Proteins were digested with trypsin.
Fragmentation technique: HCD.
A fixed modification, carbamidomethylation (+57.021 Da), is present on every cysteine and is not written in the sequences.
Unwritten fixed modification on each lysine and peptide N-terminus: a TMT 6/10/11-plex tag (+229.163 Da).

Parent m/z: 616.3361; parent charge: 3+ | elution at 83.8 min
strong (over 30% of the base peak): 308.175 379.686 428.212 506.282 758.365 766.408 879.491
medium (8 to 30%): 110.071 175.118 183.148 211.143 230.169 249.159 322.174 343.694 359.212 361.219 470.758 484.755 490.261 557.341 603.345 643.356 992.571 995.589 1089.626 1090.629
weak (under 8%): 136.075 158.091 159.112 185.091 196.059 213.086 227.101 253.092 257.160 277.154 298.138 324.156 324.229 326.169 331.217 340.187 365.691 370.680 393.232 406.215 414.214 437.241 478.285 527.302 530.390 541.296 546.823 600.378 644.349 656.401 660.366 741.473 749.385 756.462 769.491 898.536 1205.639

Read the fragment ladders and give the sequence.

The precursor's neutral mass is 1845.986 Da, given m/z 616.3361 and charge 3+.

The y series is read from the C-terminus and starts from water plus a proton (19.018):
y1 175.118: +156.100 = R
y3 361.219: +186.101 = a gap that could be S + V
y4 490.261: +129.042 = E
y5 603.345: +113.084 = L/I
y6 766.408: +163.063 = Y
y7 879.491: +113.083 = L/I
y8 992.571: +113.080 = L/I
y9 1089.626: +97.055 = P
Step from the final y ion to the whole peptide (MH+): 757.37 = a gap that this step does not resolve

b ladder (N-terminus first), start = proton (1.007):
b1 359.212: +358.205 = E with the terminal +229.16
b2 506.282: +147.070 = F
b4 758.365: +252.083 = a gap that could be D + H

Putting the steps together: EF[252.083 Da]PLLYLE[186.101 Da]R. This is not a full sequence. L is written for L/I.

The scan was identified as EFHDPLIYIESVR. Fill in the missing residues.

Gap 252.083 -> HD (252.086)
Gap 186.101 -> SV (186.100)
Its calculated mass is 1845.983 Da, and the precursor gives 1845.986.

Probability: 99%
Ions assigned:
| m/z | ion |
|---|---|
| 379.686 | b4 2+ |
| 766.408 | y6 |
| 758.365 | b4 |
| 879.491 | y7 |
| 506.282 | b2 |
| 428.212 | b5 2+ |
| 183.148 | int PL-CO |
| 322.174 | b3 2+ |
| 359.212 | b1 |
| 603.345 | y5 |
| 1090.629 | y9 isotope |
| 211.143 | int PL |
| 110.071 | imm H |
| 361.219 | y3 |
| 175.118 | y1 |
| 1089.626 | y9 |
| 484.755 | b6 2+ |
| 490.261 | y4 |
| 230.169 | intact tag |
| 992.571 | y8 |
| 249.159 | int IY-CO |
| 277.154 | int IY |
| 478.285 | a2 |
| 136.075 | imm Y |
| 324.229 | int PLI |
| 331.217 | a1 |
| 158.091 | y1-NH3 |
| 213.086 | int DP |
| 253.092 | int HD |
| 326.169 | int DPL |
| 541.296 | b7 2+ |
| 257.160 | y2-NH3 |
| 370.680 | b4-H2O 2+ |
| 749.385 | y6-NH3 |
| 600.378 | int PLIYI |
| 185.091 | int DP-CO |